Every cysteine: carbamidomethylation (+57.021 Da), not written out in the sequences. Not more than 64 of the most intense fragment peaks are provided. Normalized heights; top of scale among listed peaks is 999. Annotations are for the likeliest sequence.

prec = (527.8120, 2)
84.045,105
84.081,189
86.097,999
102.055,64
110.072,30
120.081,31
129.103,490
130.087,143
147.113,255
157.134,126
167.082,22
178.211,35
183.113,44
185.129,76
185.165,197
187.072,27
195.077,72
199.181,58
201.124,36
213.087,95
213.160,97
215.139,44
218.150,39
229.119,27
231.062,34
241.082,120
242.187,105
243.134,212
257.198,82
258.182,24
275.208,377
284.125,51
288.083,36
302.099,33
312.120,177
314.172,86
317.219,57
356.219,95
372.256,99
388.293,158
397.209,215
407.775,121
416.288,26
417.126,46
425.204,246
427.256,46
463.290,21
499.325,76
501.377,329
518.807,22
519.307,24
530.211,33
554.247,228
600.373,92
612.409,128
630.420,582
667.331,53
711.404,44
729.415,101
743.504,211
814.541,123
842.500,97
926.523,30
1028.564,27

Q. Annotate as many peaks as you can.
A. 147.113 [y1 +K], 388.293 [y3 +KL], 630.420 [y5 +IE], 743.504 [y6 +I], 372.256 [y6^2+], 312.120 [b3 +[Acetyl]-PN[Deamidated]G], 425.204 [b4 +I], 667.331 [b6 +IE], 129.103 [y1-18], 130.087 [y1-17], 242.187 [y2-18], 499.325 [y4-18], 612.409 [y5-18], 284.125 [a3], 397.209 [a4], 518.807 [prec-18^2+], 215.139 [IE-28 internal], 243.134 [IE internal], 356.219 [IIE internal], 84.045 [E-18 immonium], 84.081 [K-17 immonium], 86.097 [L/I immonium], 102.055 [E immonium], 519.307 [prec-18^2+ 13C]

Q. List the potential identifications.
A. [Acetyl]-PN[Deamidated]GIIEKLK
Estimated probability: 90%
Close rivals: [Acetyl]-PN[Deamidated]GIIELKK (prob. 5%)

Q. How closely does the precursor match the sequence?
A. Using the theoretical m/z of 527.8108, one obtains an error of +2.3 ppm.

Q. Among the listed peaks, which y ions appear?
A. y1, y3, y5 and y6.

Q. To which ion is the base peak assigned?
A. Ion: L/I immonium. m/z: 86.097. Corresponds to the immonium ion of leucine or isoleucine.